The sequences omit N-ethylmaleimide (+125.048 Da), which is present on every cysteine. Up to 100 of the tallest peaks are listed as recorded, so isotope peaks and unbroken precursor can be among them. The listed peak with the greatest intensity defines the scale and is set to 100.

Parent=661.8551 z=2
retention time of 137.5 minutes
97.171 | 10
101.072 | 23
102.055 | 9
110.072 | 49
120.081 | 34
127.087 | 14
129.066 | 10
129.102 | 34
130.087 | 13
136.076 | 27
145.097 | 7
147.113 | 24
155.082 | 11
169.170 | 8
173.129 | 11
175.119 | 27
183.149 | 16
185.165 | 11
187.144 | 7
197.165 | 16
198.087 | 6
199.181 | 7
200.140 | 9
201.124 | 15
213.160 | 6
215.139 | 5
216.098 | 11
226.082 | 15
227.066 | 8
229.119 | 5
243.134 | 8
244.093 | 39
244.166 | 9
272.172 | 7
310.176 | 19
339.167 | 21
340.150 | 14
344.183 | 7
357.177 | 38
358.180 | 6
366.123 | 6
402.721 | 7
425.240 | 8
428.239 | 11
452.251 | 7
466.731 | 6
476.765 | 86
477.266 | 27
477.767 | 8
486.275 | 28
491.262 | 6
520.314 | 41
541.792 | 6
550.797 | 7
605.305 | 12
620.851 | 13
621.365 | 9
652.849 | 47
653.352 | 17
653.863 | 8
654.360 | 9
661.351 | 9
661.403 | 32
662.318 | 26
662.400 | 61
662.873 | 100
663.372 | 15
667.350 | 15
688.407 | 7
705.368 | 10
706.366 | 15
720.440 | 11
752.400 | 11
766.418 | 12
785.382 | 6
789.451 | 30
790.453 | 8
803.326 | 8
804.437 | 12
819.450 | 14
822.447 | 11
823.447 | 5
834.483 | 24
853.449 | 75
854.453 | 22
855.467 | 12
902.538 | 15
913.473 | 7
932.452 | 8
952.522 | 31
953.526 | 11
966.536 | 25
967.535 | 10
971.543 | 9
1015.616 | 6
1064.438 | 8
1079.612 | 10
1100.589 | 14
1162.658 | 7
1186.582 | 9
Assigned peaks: [(101.07, "a1"), (129.10, "y1-18"), (130.09, "y1-17"), (136.08, "imm Y"), (147.11, "y1"), (216.10, "a2"), (226.08, "b2-18"), (227.07, "b2-17"), (244.09, "b2"), (310.18, "y2"), (339.17, "b3-18"), (340.15, "b3-17"), (357.18, "b3"), (358.18, "int M(+15.99)PI"), (452.25, "b4-18"), (520.31, "y4"), (652.85, "precursor-18^2"), (653.35, "precursor-18^2 isotope"), (667.35, "y5"), (766.42, "y6"), (785.38, "b7-18"), (789.45, "y7-64"), (790.45, "y7-64 isotope"), (853.45, "y7"), (854.45, "y7 isotope"), (902.54, "y8-64"), (966.54, "y8"), (967.54, "y8 isotope"), (1015.62, "y9-64"), (1079.61, "y9")]
Sequence: QDLISVM(+15.99)PIYK [99%]
Molecular formula: C60H99N13O18S
Error: +0.4 ppm
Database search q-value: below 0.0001
From protein: Nuclear pore membrane glycoprotein 210 (Gp210, A1Z6H7)
Position in protein: 57-67
Residues the ladder does not order: Q1-D2, P8-I9
Probable second peptide in the scan: HAQLATTVPIPPSLAQSPR, 3+, precursor 662.04. Ions: y1 175.12, y2 272.17, b8 822.45, y8 855.47, y9 952.52, y11 1162.66

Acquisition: The sample derives from Drosophila melanogaster. The sample: strain: S2R+; material: cells; genotype: control knockdown (lacZ dsRNA). The peptides result from digestion with trypsin. MS/MS on Q Exactive Plus, fragmentation by HCD.